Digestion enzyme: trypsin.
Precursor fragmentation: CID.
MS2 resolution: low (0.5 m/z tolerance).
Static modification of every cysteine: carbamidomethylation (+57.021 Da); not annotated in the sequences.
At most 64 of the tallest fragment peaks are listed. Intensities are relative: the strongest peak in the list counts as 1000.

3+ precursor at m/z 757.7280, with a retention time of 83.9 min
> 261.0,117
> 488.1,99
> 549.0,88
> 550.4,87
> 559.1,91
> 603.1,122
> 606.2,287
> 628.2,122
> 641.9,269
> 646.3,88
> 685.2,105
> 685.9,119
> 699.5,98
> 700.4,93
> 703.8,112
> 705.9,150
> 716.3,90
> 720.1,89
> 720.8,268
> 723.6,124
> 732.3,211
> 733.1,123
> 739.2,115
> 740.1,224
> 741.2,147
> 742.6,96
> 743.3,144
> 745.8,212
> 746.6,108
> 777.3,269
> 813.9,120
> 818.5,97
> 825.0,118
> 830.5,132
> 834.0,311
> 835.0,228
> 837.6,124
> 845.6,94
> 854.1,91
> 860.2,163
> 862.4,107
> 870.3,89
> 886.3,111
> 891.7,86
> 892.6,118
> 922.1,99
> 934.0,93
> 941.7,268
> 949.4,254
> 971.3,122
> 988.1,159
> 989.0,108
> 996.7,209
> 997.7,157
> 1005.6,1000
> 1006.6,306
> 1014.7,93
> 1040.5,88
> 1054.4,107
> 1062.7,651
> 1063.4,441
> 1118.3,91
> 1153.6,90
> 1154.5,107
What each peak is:
261.0: y2
488.1: y4
603.1: y5
628.2: b6
641.9: b12^2+
705.9: b13^2+
732.3: y6
733.1: y6 isotope
834.0: b15^2+
860.2: y7
891.7: b16^2+
971.3: y8-17
988.1: y8
989.0: y8 isotope
1005.6: b18^2+
1040.5: b10
1062.7: b19^2+
1153.6: b11
Leading candidate: KTPMGIILDALEQQEDNINK picked at isotope +1 (90%)
Mods: none
Observed mass: 2270.162 Da (M+1 peak)
Order not fixed by the main ion series: K1-I6, I7-A10, N17-I18